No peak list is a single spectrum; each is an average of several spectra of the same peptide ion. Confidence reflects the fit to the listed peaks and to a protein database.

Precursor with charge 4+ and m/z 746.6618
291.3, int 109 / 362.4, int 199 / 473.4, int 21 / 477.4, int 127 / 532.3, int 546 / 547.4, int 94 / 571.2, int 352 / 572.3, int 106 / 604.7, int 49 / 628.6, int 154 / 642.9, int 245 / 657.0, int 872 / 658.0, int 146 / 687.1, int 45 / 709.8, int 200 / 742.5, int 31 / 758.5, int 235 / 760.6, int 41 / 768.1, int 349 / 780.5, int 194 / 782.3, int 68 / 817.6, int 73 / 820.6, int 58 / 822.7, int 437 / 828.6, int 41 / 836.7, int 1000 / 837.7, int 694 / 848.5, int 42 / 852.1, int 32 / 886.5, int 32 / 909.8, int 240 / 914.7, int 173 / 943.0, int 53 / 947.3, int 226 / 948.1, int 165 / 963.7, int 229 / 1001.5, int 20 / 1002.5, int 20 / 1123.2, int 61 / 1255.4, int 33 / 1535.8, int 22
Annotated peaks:
  836.7 b12++
  657.0 y12++
  532.3 y4
  768.1 b11++
  909.8 y23+++ or y15-NH3++
  758.5 b6
  709.8 b17+++
  362.4 y2
  780.5 b19+++
  628.6 y5-NH3 or b15+++
  291.3 y1
  782.3 y14++
  1255.4 b21++
  742.5 y6
  473.4 b3
Putative peptide: (+144.10)-ITNGLDFEDK(+144.10)LHPGGPFDPLGLAK(+144.10)
Confidence in the match: 99%
Not ruled out: -
Modifications: an iTRAQ 4-plex tag on the N-terminus, an iTRAQ 4-plex tag on K10 and an iTRAQ 4-plex tag on K24; Matched intensity: 54%; Bonds covered: 12 of 23; Source protein: Chlorophyll a-b binding protein CP26, chloroplastic (LHCB5, Q9XF89); Species: Arabidopsis thaliana; Order taken from the database: I1-N3, G4-D6, F7-K10, P13-F17

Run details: Source species: Arabidopsis thaliana. Ions fragmented via CID. Fragment masses are of low resolution, good to about 0.5 m/z.